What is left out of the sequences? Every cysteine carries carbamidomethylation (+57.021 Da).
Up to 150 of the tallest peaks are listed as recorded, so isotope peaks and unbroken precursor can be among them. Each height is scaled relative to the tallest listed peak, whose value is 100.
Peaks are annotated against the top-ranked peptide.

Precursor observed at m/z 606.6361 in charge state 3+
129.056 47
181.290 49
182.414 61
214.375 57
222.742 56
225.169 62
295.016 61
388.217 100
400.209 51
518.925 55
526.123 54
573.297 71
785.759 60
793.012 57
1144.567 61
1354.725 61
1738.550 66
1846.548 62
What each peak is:
m/z 388.217: y4
m/z 573.297: y6
m/z 1144.567: b10
Candidate peptides:
1) EALTLCEVEVTGQPSGK	0.60
2) something unlisted	0.40
Precursor neutral mass: 1816.886 Da

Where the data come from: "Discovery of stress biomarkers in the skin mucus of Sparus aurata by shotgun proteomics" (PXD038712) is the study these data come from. The sample derives from Sparus aurata. Experimental condition: material: skin mucus; treatment: hypoxia. Digestion was done with trypsin. What were the spectra measured on? Q Exactive.